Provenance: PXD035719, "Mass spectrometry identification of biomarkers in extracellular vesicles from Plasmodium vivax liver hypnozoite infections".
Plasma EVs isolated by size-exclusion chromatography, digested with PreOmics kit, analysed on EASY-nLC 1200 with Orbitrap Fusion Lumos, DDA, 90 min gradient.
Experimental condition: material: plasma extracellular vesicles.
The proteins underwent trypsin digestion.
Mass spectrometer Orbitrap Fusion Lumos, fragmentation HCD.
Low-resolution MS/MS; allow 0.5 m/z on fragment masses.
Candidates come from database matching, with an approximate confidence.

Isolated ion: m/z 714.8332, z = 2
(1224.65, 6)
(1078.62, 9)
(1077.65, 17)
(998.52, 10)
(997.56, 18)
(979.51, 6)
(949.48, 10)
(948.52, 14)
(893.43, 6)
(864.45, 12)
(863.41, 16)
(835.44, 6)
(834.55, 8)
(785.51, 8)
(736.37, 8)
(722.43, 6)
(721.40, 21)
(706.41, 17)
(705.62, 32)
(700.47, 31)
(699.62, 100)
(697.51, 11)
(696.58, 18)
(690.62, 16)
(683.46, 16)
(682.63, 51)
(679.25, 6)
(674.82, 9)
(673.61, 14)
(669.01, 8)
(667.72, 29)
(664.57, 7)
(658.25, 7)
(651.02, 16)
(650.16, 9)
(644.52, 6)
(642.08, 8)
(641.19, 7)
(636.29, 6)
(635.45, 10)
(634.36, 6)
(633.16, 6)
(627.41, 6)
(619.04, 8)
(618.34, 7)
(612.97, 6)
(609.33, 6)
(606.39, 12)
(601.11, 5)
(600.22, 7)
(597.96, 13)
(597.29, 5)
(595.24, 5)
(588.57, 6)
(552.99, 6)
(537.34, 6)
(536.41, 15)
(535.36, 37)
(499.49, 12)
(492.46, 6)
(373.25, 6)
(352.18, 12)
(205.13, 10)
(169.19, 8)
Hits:
1) M(+15.99)GFENIDNGFLR (0.99)
Molecular formula: C62H93N17O20S; Calculated monoisotopic mass: 1427.6503 Da; Error: +1.0 ppm; Intensity explained: 21%; Observed mass: 1427.652 Da; Order not shown by the fragments: M1-G2, G9-R12
Fragment assignments: 705.62 precursor-H2O++, 721.40 y6, 1077.65 y9, 948.52 y8, 352.18 b3, 606.39 y5, 205.13 b2, 949.48 y8 M+1, 1078.62 y9 M+1, 834.55 y7, 1224.65 y10, 722.43 y6 M+1, 492.46 y4, 612.97 y10++, 595.24 b5